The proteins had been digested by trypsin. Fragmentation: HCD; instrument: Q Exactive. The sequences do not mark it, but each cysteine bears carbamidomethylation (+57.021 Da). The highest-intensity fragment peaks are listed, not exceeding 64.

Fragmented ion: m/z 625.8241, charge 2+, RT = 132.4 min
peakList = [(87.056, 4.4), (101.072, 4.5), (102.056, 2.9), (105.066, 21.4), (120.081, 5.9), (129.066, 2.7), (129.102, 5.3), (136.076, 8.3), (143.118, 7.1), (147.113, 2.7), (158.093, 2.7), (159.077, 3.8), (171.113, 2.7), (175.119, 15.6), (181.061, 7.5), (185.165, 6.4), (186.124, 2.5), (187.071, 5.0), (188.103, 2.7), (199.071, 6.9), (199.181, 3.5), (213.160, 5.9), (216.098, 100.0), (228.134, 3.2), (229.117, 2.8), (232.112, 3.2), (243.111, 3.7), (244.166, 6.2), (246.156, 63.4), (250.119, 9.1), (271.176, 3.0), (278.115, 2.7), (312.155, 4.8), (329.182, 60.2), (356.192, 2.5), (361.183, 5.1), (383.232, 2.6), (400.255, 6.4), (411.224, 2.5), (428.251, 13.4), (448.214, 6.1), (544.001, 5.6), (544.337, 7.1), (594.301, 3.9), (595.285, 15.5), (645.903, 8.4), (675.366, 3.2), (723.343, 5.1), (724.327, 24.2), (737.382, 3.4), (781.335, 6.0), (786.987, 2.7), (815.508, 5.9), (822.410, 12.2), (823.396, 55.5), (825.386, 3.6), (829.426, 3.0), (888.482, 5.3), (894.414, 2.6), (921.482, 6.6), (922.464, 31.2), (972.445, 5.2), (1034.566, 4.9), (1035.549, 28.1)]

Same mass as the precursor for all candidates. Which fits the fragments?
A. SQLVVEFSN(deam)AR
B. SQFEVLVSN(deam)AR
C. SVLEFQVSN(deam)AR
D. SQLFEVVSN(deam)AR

A, peptide SQLVVEFSN(deam)AR. Count of matched b and y ions: 12 for A, 7 for B, 5 for C and 8 for D.

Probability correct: 0.99
Marked peaks: 101.072 -> imm Q, 102.056 -> imm E, 120.081 -> imm F, 158.093 -> y1-NH3, 159.077 -> int N(deam)A-CO, 175.119 -> y1, 185.165 -> int LV-CO, 187.071 -> int N(deam)A, 188.103 -> a2, 199.071 -> b2-NH3, 213.160 -> int LV, 216.098 -> b2, 229.117 -> int VE, 246.156 -> y2, 312.155 -> b3-NH3, 329.182 -> b3, 361.183 -> y3, 400.255 -> a4, 411.224 -> b4-NH3, 428.251 -> b4, 448.214 -> y4, 595.285 -> y5, 724.327 -> y6, 823.396 -> y7, 922.464 -> y8, 1035.549 -> y9